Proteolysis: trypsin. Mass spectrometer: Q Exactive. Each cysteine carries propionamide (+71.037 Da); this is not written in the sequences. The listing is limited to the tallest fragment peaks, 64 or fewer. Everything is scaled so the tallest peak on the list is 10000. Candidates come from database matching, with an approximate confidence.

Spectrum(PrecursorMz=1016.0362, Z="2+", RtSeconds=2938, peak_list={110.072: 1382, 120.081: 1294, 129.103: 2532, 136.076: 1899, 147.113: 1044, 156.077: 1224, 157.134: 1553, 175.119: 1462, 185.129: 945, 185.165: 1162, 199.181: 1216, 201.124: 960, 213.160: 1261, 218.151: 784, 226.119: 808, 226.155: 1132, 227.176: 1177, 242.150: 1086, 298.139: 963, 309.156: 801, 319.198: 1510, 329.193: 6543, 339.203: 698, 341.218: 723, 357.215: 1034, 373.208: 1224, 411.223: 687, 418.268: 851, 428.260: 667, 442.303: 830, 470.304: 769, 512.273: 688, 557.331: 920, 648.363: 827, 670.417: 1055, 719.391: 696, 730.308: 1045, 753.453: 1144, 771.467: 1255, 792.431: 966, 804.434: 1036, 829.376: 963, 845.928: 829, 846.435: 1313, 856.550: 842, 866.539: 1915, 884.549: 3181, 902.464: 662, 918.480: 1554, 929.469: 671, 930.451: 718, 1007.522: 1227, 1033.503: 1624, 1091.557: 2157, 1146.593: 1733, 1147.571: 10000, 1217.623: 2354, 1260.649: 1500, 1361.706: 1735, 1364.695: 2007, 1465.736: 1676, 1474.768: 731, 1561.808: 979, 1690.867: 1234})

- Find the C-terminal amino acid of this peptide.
  Arginine, i.e. R.

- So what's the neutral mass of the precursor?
  2030.058 Da, i.e. (m/z − 1.00728) × 2.

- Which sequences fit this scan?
  LLNPGATFALDNASFAVPGR (prob. 0.99)

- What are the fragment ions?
  y(1): 175.119
y(3): 329.193
y(4): 428.260
y(8): 804.434
y(9): 918.480
y(10): 1033.503
y(11): 1146.593
y(12): 1217.623
y(13): 1364.695
y(14): 1465.736
y(17): 1690.867
y(17)²⁺: 845.928
b(2): 227.176
b(3): 341.218
a(2): 199.181
prec-NH3²⁺: 1007.522
int. PGA: 226.119
imm. F: 120.081
y(17)²⁺ M+1: 846.435
Likely also present: KLDLSLTIPEAMATEVTAK [z=2] - y(1) 147.113, y(2) 218.151, y(3) 319.198, b(3) 357.215, y(4) 418.268, b(5) 557.331, b(6) 670.417, y(7) 719.391, b(8) 884.549, y(11) 1147.571, y(12) 1260.649, y(15) 1561.808